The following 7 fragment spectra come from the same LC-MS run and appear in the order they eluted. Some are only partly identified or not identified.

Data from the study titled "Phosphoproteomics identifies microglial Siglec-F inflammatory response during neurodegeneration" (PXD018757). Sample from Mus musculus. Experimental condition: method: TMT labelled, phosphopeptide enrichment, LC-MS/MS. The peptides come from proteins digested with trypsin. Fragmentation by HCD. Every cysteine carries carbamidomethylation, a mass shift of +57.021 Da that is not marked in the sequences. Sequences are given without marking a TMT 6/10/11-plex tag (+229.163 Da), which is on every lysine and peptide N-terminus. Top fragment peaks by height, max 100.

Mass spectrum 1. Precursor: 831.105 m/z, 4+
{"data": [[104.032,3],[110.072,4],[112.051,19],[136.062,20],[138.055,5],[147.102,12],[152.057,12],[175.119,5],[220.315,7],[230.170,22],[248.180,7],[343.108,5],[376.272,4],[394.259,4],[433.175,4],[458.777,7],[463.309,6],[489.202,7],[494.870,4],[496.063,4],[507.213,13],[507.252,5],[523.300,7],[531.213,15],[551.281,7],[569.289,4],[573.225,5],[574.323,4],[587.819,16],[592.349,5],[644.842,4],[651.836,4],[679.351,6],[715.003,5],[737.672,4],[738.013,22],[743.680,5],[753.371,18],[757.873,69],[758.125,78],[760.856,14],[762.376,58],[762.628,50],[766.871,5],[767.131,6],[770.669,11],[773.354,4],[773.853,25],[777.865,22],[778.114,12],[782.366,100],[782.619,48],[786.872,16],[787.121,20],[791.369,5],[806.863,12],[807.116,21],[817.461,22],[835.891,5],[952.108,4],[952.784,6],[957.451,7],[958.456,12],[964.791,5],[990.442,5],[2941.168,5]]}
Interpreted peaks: {"y1": 376.27, "y2": 463.31, "y3": 592.35, "y5": 817.46, "b3(2+)": 394.26, "b4(2+)": 458.78, "b5(2+)": 523.30, "b6(2+)": 587.82, "b8(2+)": 644.84, "b9-H3PO4(2+)": 679.35, "tag ion": 230.17}
Peptide: EKAEEEGGS(+79.97)EEEGS(+79.97)DRS(+79.97)PQESK, probable, 90%

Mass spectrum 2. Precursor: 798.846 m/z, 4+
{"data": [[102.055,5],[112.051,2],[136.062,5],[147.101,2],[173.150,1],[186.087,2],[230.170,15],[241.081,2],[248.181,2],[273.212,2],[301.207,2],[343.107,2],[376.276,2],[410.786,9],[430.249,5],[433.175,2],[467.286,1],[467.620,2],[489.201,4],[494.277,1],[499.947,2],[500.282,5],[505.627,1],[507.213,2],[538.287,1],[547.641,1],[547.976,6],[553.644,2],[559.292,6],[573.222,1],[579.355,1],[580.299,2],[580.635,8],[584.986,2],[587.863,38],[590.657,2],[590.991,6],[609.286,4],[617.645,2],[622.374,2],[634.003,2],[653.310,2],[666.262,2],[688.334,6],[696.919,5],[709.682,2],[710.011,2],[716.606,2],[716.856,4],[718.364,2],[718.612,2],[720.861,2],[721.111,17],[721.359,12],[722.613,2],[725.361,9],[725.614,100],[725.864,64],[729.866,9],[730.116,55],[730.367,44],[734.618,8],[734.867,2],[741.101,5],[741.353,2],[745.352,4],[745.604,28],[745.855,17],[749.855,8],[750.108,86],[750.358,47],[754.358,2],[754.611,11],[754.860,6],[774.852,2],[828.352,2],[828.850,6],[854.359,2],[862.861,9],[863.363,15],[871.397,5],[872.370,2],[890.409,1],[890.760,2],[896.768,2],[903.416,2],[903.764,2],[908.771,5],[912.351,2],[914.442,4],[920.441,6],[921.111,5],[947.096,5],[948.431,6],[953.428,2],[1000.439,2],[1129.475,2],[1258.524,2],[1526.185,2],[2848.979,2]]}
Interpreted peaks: {"y1": 376.28, "y3(2+)": 410.79, "y6(2+)": 587.86, "y8(3+)": 499.95, "y9(3+)": 538.29, "b1": 301.21, "b2": 430.25, "b3": 559.29, "b4": 688.33, "b5": 745.35, "y6-NH3(2+)": 579.36, "y7-H3PO4(2+)": 622.37, "b7-H3PO4": 871.40, "b8-H3PO4": 1000.44, "b9-H3PO4": 1129.48, "b10-H3PO4": 1258.52, "a1": 273.21, "immonium E": 102.06, "tag ion": 230.17}
Peptide: AEEEGGS(+79.97)EEEGS(+79.97)DRS(+79.97)PQESKK, probable, 85%

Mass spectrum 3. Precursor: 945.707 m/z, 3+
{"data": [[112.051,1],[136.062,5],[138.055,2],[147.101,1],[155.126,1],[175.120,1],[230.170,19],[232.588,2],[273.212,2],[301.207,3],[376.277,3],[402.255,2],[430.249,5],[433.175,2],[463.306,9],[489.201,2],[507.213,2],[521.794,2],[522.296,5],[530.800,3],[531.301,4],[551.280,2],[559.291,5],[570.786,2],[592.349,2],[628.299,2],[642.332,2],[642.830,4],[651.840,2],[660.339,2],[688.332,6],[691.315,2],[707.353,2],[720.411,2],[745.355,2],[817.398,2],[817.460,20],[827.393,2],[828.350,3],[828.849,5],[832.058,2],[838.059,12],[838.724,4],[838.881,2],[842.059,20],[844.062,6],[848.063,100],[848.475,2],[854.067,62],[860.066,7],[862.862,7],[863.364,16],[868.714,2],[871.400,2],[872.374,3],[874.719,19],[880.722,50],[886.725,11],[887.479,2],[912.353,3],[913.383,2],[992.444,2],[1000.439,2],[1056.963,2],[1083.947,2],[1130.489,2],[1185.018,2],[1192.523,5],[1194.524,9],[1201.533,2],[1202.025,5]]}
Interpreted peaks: {"y1": 376.28, "y2": 463.31, "y3": 592.35, "y4": 720.41, "y5": 817.46, "y7(2+)": 570.79, "y8(2+)": 628.30, "b1": 301.21, "b2": 430.25, "b3": 559.29, "b4": 688.33, "b5": 745.36, "y7-H3PO4(2+)": 521.79, "y10-H3PO4(2+)": 691.32, "b7-H3PO4": 871.40, "b8-H3PO4": 1000.44, "a1": 273.21, "a2": 402.26, "a3": 531.30, "a4": 660.34, "tag ion": 230.17}
Peptide: AEEEGGS(+79.97)EEEGS(+79.97)DRS(+79.97)PQESK, probable, 85%

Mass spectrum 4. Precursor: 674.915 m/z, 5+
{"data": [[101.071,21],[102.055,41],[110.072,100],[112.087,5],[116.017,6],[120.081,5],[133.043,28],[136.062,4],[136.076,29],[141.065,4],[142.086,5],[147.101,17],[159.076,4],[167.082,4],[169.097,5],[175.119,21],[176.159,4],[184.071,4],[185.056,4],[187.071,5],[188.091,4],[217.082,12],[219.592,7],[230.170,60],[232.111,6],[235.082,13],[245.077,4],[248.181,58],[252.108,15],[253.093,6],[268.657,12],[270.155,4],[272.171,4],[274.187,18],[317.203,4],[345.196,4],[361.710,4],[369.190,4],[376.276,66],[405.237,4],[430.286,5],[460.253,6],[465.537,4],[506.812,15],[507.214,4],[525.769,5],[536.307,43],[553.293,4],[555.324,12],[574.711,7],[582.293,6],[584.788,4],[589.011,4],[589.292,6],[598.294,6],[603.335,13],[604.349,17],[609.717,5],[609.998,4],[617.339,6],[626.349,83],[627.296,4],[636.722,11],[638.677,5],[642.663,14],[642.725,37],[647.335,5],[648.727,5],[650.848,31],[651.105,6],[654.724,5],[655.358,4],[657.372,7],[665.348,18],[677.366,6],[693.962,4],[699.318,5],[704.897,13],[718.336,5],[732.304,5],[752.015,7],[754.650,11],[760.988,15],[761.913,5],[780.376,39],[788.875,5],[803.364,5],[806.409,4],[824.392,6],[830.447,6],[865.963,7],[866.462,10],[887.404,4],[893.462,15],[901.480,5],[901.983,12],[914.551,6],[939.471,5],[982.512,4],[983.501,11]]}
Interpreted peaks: {"y1": 376.28, "y2": 536.31, "y2(2+)": 268.66, "y3": 665.35, "y4": 780.38, "y5": 893.46, "b1": 345.20, "y3-H2O": 647.34, "a1": 317.20, "immonium Q": 101.07, "immonium E": 102.06, "immonium H": 110.07, "immonium R-NH3": 112.09, "immonium C(cam)": 133.04, "immonium Y": 136.08, "tag ion": 230.17}
Peptide: N(+0.98)HRESNSNQCVY(+79.97)AAHNSVVIDECK, unlikely, 30%; alternatively NHRESNSNQCVYAAHNS(+79.97)VVIDECK selected as M+1, unlikely, 25%

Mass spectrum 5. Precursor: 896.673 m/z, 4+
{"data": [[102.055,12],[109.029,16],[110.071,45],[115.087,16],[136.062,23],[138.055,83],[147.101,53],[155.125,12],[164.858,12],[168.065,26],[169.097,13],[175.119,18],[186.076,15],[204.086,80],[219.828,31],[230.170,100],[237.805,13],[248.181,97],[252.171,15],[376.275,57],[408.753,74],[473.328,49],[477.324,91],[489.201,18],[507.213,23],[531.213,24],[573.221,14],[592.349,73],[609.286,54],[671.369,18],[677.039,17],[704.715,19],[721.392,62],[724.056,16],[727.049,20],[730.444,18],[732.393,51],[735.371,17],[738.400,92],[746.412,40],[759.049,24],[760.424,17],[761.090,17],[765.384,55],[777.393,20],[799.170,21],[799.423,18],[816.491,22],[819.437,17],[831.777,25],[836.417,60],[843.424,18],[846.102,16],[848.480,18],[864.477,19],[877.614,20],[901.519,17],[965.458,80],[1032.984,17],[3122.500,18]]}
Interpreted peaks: {"y1": 376.28, "y2": 477.32, "y3": 592.35, "y4": 721.39, "y5": 836.42, "y6": 965.46, "b3": 816.49, "b3(2+)": 408.75, "immonium E": 102.06, "tag ion": 230.17}
Peptide: KNDGVKES(+79.97)S(+79.97)ES(+79.97)TNTTIEDEDTK, unlikely, 10%; alternatively KNDGVKES(+79.97)SES(+79.97)TNT(+79.97)TIEDEDTK, unlikely, 5%; alternatively KNDGVKESS(+79.97)ES(+79.97)TNT(+79.97)TIEDEDTK, unlikely, 5%; alternatively KNDGVKES(+79.97)SES(+79.97)T(+79.97)NTTIEDEDTK, unlikely, 5%
These differ only in where the modification sits.

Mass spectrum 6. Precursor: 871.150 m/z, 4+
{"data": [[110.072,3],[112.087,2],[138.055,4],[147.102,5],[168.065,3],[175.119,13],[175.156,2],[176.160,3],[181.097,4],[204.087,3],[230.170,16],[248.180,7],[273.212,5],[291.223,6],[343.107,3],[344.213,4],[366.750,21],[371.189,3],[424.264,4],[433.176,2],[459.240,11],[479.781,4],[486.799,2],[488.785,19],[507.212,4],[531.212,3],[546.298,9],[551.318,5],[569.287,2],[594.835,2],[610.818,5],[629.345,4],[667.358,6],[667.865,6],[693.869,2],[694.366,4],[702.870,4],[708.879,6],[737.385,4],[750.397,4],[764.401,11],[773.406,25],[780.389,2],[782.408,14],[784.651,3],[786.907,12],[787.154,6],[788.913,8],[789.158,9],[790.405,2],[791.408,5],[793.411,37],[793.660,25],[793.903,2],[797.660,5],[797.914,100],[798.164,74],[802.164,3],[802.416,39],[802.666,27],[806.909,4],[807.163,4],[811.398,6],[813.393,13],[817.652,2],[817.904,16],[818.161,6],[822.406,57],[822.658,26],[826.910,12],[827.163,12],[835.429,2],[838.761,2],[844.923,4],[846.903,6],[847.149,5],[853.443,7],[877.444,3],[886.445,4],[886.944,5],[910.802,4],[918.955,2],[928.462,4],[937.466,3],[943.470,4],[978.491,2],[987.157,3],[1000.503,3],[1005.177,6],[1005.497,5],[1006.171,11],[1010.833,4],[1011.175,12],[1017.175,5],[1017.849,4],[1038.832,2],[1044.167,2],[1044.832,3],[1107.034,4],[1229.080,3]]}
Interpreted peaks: {"y1": 175.12, "y4(2+)": 366.75, "y5(2+)": 424.26, "y6(2+)": 488.79, "y7(2+)": 546.30, "y8(2+)": 610.82, "y9(2+)": 667.36, "b1": 344.21, "b2": 459.24, "b5(2+)": 486.80, "b6(2+)": 551.32, "b7(2+)": 594.84, "y6-H2O(2+)": 479.78, "y10-H3PO4(2+)": 708.88, "b8-H3PO4(2+)": 629.35, "b9-H3PO4(2+)": 693.87, "b10-H3PO4(2+)": 737.39, "b12-H3PO4(2+)": 844.92, "immonium R-NH3": 112.09, "tag ion": 230.17, "y9(2+) isotope": 667.87}
Peptide: NDGVKESS(+79.97)ESTNT(+79.97)T(+79.97)IEDEDTKVR, possible, 40%; alternatively NDGVKESS(+79.97)EST(+79.97)NTT(+79.97)IEDEDTKVR, unlikely, 10%; alternatively NDGVKESSES(+79.97)TNT(+79.97)T(+79.97)IEDEDTKVR, unlikely, 10%; alternatively NDGVKESS(+79.97)ES(+79.97)TNTT(+79.97)IEDEDTKVR, unlikely, 5%
These differ only in where the modification sits.

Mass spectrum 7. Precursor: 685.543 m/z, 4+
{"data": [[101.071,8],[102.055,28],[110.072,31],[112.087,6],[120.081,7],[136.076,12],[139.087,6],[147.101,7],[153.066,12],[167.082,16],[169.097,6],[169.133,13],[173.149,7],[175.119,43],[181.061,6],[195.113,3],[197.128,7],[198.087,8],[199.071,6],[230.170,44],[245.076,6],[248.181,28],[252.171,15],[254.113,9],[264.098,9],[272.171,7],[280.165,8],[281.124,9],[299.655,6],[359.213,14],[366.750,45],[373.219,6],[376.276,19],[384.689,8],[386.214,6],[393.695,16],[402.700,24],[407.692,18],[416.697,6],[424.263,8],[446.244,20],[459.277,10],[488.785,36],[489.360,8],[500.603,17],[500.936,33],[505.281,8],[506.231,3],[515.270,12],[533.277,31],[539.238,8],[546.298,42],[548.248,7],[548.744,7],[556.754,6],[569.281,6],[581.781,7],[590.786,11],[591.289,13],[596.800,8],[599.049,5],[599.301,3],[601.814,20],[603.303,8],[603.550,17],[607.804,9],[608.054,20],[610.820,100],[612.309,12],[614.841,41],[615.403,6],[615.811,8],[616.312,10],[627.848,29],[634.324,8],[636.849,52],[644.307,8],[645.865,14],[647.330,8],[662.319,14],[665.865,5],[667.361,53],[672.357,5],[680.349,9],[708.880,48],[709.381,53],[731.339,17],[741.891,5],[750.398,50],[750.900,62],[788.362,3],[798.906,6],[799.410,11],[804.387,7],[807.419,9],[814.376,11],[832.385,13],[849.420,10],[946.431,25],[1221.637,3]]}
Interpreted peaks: {"y1": 175.12, "y4(2+)": 366.75, "y5(2+)": 424.26, "y6(2+)": 488.79, "y7(2+)": 546.30, "y8(2+)": 610.82, "y9(2+)": 667.36, "b1": 359.21, "b2": 446.24, "b3": 533.28, "b4": 662.32, "y8-H2O(2+)": 601.81, "y10-H3PO4(2+)": 708.88, "b3-H2O": 515.27, "b4-H2O": 644.31, "b5-H3PO4": 731.34, "b6-H3PO4": 832.39, "b7-H3PO4": 946.43, "a3": 505.28, "a4": 634.32, "immonium E": 102.06, "immonium R-NH3": 112.09, "tag ion": 230.17, "y10-H3PO4(2+) isotope": 709.38}
Peptide: ESSES(+79.97)TNT(+79.97)T(+79.97)IEDEDTKVR, likely, 80%; alternatively ESSEST(+79.97)NT(+79.97)T(+79.97)IEDEDTKVR, unlikely, 20%
These differ only in where the modification sits.